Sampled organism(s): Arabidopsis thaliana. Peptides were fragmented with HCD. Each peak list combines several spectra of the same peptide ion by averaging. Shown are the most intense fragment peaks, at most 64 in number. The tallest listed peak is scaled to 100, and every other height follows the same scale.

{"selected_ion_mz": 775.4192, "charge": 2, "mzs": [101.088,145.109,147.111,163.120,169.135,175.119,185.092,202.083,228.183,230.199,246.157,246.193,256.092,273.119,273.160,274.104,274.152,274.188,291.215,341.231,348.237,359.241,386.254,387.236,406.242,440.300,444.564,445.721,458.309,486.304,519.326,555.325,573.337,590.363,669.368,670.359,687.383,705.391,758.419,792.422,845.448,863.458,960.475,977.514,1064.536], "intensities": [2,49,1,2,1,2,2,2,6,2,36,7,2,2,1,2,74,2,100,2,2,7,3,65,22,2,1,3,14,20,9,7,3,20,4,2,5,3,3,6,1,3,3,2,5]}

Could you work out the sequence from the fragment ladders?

Precursor m/z 775.4192, charge 2+, neutral mass 1548.824 Da.

For the y series, read from the C-terminus and start from water plus a proton (19.018):
y1 291.215: +272.197 = K(+144.10)
y2 406.242: +115.027 = D
y3 519.326: +113.084 = L/I
y4 590.363: +71.037 = A
y5 705.391: +115.028 = D
y6 792.422: +87.031 = S
y7 863.458: +71.036 = A
y9 1064.536: +201.078 = a gap, perhaps N + S
Mass difference, last y ion to MH+: 485.30 = a gap (residues unknown)

Starting from a proton (1.007), the b series reads from the N-terminus:
b1 274.152: +273.145 = E with the terminal +144.10
b2 387.236: +113.084 = L/I
b3 486.304: +99.068 = V
b4 573.337: +87.033 = S
b5 687.383: +114.046 = N
b6 758.419: +71.036 = A
b7 845.448: +87.029 = S
b8 960.475: +115.027 = D

The spectrum is assigned to (+144.10)-ELVSNASDALDK(+144.10), calculated mass 1548.824 Da. These steps cannot tell L from I.

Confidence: very strong
Peak labels:
- 291.215: y1
- 274.152: b1
- 387.236: b2
- 145.109: cleaved tag
- 246.157: a1
- 406.242: y2
- 486.304: b3
- 590.363: y4
- 458.309: a3
- 519.326: y3
- 555.325: b4-H2O
- 359.241: a2
- 792.422: y6
- 687.383: b5
- 1064.536: y9
- 669.368: b5-H2O
- 573.337: b4
- 863.458: y7
- 758.419: b6
- 705.391: y5
- 960.475: b8
- 273.119: internal-SNA
- 274.104: internal-ASD
- 274.188: y1-NH3
- 202.083: internal-SN
- 670.359: b5-NH3
- 256.092: internal-ASD-H2O
- 845.448: b7